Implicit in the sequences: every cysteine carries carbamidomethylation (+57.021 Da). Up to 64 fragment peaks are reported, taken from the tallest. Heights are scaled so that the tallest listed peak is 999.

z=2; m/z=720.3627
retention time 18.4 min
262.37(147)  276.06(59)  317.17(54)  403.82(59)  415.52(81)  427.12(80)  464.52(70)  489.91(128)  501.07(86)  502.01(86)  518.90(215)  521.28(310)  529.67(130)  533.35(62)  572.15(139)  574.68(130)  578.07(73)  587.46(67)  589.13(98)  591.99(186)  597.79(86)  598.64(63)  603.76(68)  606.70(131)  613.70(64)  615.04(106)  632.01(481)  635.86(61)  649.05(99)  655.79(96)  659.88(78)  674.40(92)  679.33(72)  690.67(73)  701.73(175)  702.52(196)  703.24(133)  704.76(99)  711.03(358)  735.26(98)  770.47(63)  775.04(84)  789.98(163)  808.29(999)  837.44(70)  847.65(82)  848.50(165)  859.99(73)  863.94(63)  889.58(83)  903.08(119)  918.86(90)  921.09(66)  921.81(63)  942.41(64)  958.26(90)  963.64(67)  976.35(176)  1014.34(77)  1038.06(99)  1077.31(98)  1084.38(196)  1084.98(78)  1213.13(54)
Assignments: 501.07: b4-H2O | 518.90: b4 | 521.28: y5 | 591.99: y6 | 606.70: y11++ | 615.04: b5-NH3 | 632.01: b5 | 703.24: y7-H2O | 711.03: parent-H2O++ | 808.29: y8 | 958.26: b9-H2O | 976.35: b9 | 1077.31: b10 | 1084.38: y10
Putative peptide: INQYISEAGTTSR
Est. probability: 0.99
Mods: none; Molecular formula: C60H98N18O23; Theoretical neutral mass: 1438.7052 Da; Mass error: +3.9 ppm; Matched intensity: 44%; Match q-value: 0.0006; Taxon: Trichococcus patagoniensis; Measured neutral mass: 1438.711 Da; Residues the ladder does not order: I1-N2, S6-E7, T11-R13

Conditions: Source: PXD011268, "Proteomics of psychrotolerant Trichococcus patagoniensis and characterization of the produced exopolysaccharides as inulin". Sample origin: Trichococcus patagoniensis. The sample: strain: DSM 18806T; material: cells; treatment: growth at 30 °C; extract: French press lysate, in-gel tryptic digest; fraction: gel slice c. enzyme=trypsin. Instrument: LTQ Orbitrap (fragmentation by CID). Fragment m/z values are accurate only to about 0.5.